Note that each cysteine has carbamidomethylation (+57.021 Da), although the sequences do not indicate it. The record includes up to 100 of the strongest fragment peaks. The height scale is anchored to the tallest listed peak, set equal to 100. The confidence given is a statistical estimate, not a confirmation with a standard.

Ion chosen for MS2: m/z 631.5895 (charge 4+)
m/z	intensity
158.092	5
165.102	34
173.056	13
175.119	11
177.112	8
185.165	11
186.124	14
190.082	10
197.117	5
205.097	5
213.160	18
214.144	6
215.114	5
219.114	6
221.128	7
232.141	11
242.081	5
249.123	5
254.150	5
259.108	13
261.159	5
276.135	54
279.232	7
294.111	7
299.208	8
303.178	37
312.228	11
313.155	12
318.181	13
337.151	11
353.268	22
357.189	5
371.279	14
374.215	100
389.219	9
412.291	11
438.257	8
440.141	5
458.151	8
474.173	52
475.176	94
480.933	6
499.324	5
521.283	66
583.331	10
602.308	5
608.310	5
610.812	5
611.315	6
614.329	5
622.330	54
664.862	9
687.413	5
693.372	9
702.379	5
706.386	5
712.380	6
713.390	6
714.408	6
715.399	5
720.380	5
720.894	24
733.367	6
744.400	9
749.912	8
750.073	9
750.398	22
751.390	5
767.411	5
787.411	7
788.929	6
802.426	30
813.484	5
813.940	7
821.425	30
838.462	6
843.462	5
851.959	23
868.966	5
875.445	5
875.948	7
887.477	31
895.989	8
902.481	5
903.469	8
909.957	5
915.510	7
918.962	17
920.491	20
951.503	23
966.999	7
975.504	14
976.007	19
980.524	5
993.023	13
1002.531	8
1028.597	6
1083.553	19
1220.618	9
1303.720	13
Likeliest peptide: FQLGKLSSESLLHYVAQTFAAGR
Confidence: 0.99
PTMs: none
Elemental formula: C115H179N31O33
Theoretical neutral mass: 2522.3282 Da
Intensity explained: 60%
Cleavages seen: 18 of 22
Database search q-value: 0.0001
Protein match: AT02348p (UQCR-C2, Q9VV75)
Species: Drosophila melanogaster
Observed mass: 2522.329 Da
Order taken from the database: F1-Q2, S8-E9, S10-L12
Peak identities: y1-NH3+ 158.092, y1+ 175.119, int GK 186.124, y2-NH3+ 215.114, int FA 219.114, int TF-CO 221.128, y2+ 232.141, int TF 249.123, b2-NH3+ 259.108, b2+ 276.135, int LGK 299.208, y3+ 303.178, y4-NH3+ 357.189, y4+ 374.215, b3+ 389.219, int LGKL 412.291, b13+++ 480.933, y5+ 521.283, y11++ 610.812, y11++ 13C 611.315, y6+ 622.330, b6+ 687.413, y19+++ 693.372, y20+++ 712.380, b13++ 720.894, y7-NH3+ 733.367, y21+++ 750.073, y7+ 750.398, y14++ 767.411, b14++ 802.426, y8+ 821.425, b8-H2O+ 843.462, b15++ 851.959, y16++ 875.445, y16++ 13C 875.948, b16++ 887.477, y9-H2O+ 902.481, y9-NH3+ 903.469, y17-H2O++ 909.957, y17++ 918.962, y9+ 920.491, b17++ 951.503, y18-NH3++ 966.999, y18++ 975.504, y18++ 13C 976.007, b18-H2O++ 993.023, y10+ 1083.553, y11+ 1220.618, b12+ 1303.720

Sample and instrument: organism=Drosophila melanogaster. Sample conditions: material: ovary; genotype: transgenic Zucchini-TurboID; treatment: bait: Zucchini-TurboID; extract: streptavidin-enriched biotinylated peptides. The protease here was trypsin. Instrument: Orbitrap Eclipse; fragmentation: HCD.